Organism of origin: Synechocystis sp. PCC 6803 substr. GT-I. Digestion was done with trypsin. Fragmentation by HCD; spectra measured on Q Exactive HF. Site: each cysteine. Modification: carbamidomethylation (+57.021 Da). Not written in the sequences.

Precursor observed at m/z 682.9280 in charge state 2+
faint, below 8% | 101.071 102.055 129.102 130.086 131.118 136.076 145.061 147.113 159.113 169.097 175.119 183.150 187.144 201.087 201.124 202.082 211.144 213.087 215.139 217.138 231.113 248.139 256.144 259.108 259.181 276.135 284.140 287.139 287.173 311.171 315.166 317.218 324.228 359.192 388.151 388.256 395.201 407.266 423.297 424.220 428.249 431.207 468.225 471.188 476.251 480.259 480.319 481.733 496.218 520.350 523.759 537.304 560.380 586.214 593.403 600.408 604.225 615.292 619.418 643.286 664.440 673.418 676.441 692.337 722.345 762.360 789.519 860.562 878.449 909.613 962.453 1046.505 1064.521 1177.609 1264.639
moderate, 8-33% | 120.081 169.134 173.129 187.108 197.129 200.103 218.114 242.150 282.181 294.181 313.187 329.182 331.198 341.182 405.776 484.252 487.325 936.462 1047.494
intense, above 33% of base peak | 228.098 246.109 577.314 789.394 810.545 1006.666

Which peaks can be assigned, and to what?
147.11 is y1 +K, 388.26 is y4 +GLA, 487.33 is y5 +V, 600.41 is y6 +I, 810.55 is y8 +PL, 405.78 is y8^2+, 909.61 is y9 +V, 1006.67 is y10 +P, 560.38 is y11^2+ +L, 145.06 is b2 +SG, 246.11 is b3 +T, 359.19 is b4 +L, 129.10 is y1-H2O, 130.09 is y1-NH3, 201.12 is y2-NH3, 228.10 is b3-H2O, 341.18 is b4-H2O, 537.30 is b6-H2O, 218.11 is a3, 331.20 is a4, 169.13 is PV-CO internal, 183.15 is LP-CO internal, 187.14 is TL-CO internal, 197.13 is PV internal, 211.14 is LP internal, 215.14 is TL internal, 242.15 is GLA internal, 294.18 is PVP internal, 324.23 is PLI internal, 407.27 is LPVP internal, 423.30 is VPLI internal, 480.32 is PLIVG internal, 520.35 is PVPLI internal, 593.40 is PLIVGL internal, 619.42 is PVPLIV internal

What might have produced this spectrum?
SGTLPVPLIVGLAK [99%]

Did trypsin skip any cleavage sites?
No missed cleavages.